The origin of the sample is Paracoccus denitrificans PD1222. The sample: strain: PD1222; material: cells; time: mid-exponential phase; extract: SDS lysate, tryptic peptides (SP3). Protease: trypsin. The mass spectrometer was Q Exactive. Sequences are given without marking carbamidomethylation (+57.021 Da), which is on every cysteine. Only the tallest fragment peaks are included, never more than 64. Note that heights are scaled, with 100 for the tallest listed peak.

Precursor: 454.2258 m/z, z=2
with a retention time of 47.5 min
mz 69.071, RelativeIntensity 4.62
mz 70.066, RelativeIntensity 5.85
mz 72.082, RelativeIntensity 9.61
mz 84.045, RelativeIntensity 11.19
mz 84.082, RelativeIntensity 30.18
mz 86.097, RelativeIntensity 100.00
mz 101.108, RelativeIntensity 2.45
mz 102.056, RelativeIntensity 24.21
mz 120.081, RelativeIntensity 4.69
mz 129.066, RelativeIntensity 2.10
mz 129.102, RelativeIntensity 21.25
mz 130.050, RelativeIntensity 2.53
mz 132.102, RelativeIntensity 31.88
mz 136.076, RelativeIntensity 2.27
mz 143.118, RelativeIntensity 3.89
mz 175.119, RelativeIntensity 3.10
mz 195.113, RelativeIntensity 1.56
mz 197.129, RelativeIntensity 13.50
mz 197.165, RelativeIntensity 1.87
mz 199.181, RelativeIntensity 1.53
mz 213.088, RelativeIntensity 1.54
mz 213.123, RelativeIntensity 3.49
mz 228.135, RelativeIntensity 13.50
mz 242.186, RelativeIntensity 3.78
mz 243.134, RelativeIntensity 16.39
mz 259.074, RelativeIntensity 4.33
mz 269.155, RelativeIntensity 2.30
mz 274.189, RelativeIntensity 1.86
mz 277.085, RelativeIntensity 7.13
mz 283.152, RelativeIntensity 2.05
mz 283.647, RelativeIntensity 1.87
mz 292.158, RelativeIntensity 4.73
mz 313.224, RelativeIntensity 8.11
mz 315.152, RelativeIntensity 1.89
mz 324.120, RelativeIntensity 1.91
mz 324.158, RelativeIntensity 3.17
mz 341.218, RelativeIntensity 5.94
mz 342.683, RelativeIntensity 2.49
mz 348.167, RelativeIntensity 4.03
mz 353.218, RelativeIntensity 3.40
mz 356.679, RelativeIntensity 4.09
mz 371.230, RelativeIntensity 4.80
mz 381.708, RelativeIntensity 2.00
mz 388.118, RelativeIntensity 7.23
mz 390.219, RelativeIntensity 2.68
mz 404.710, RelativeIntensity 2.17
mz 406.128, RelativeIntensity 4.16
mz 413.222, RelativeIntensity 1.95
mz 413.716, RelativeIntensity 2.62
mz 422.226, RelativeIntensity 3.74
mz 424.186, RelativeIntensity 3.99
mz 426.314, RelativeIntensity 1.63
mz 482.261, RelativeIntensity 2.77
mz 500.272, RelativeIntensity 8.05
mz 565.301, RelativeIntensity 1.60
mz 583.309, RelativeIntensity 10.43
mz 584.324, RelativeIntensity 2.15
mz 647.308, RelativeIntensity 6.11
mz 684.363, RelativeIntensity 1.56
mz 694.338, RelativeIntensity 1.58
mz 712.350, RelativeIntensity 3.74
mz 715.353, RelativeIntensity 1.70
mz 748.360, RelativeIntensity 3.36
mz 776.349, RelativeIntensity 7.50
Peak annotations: 86.10 imm(L/I); 132.10 y1; 84.08 imm(K-NH3); 102.06 imm(E); 243.13 y2-H2O; 84.05 imm(E-H2O); 583.31 b5-CH4SO; 500.27 b4; 776.35 b6; 388.12 internal EEM[+15.9949]-H2O; 277.09 internal EM[+15.9949]; 647.31 b5; 371.23 b3; 259.07 internal EM[+15.9949]-H2O; 406.13 internal EEM[+15.9949]; 242.19 b2; 422.23 prec-CH4SO²⁺; 712.35 b6-CH4SO; 353.22 b3-H2O; 748.36 a6; 324.16 b5²⁺; 482.26 b4-H2O; 101.11 a1; 315.15 b5-H2O²⁺; 715.35 y6-CH4SO
Call: KLEEM[+15.9949]EI, 99%
Modifications: oxidation on M5 | Error: +0.2 ppm | Intensity explained: 65% | Backbone bonds with an ion: 5 of 6 | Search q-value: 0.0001 | Neutral mass: 906.437 Da